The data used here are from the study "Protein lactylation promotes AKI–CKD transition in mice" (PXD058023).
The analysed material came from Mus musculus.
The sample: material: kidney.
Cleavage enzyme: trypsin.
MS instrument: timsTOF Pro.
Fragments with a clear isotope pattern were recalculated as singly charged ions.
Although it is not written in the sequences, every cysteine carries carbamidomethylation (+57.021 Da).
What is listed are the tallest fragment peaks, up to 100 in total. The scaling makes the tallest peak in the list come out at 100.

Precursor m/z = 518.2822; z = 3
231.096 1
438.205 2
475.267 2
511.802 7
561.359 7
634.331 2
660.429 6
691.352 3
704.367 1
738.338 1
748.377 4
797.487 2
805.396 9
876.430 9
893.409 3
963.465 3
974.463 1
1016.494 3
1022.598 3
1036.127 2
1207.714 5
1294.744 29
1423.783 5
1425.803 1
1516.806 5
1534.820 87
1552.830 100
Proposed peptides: {"EESGKPGAHVTVK[hydroxyisobutyryl]K": 0.85, "something else": 0.15}
Chemical formula: C67H113N19O23
Share of listed intensity explained: 57%
Bonds covered: 7 of 13
Protein match: Heterogeneous nuclear ribonucleoproteins A2/B1 (Hnrnpa2b1, O88569)
Labelled peaks:
  1552.830 prec
  1294.744 y12
  561.359 y4
  511.802 y9^2
  660.429 y5
  1207.714 y11
  1423.783 y13
  893.409 b9
  1022.598 y9
  438.205 b9-H2O^2
  797.487 y6
  475.267 y13^3
  974.463 b10-H2O
  738.338 b8-H2O
  231.096 a2